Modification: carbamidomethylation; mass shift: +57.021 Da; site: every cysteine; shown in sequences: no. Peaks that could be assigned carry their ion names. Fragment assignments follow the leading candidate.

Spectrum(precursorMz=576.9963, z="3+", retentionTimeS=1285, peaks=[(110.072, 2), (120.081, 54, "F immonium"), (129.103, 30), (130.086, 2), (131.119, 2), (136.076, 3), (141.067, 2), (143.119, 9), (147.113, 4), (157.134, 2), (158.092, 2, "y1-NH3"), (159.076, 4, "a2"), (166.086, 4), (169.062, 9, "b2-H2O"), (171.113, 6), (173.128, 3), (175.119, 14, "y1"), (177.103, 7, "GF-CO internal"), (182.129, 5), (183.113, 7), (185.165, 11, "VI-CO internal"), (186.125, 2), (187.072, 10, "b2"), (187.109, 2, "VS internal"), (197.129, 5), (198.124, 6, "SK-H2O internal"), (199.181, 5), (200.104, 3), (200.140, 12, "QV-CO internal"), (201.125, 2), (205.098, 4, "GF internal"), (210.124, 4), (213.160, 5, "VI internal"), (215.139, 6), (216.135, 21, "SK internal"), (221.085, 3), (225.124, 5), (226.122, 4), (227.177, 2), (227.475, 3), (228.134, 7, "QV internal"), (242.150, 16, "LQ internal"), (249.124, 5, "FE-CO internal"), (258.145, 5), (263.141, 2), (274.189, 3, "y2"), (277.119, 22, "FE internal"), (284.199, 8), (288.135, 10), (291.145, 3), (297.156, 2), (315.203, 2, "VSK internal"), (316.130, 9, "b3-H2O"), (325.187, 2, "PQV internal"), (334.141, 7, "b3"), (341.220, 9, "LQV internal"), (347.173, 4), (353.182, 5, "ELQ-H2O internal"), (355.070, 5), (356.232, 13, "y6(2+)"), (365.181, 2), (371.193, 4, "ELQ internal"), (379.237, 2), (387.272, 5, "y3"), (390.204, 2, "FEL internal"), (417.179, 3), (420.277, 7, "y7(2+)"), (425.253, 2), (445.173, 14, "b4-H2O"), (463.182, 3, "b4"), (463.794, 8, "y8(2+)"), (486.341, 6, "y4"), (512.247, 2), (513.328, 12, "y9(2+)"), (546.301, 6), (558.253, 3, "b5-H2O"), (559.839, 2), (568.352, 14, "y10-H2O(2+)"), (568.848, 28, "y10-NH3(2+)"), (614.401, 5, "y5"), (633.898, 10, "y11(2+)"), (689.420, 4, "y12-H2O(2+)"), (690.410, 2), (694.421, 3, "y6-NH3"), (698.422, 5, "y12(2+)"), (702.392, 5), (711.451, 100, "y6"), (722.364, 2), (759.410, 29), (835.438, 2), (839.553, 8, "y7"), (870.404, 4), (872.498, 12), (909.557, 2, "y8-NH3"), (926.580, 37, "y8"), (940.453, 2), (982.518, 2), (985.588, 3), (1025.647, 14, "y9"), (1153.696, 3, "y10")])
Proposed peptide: EGFELQVSKPQVIVR, confident
Modified residues: none; Precursor mass error: +5.8 ppm; Explained intensity: 69%; Backbone bonds with an ion: 13 of 14; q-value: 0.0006; Observed mass: 1727.967 Da; Order taken from the database: E1-G2

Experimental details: Protein cleavage by trypsin. Instrument: Q Exactive HF (fragmentation by HCD).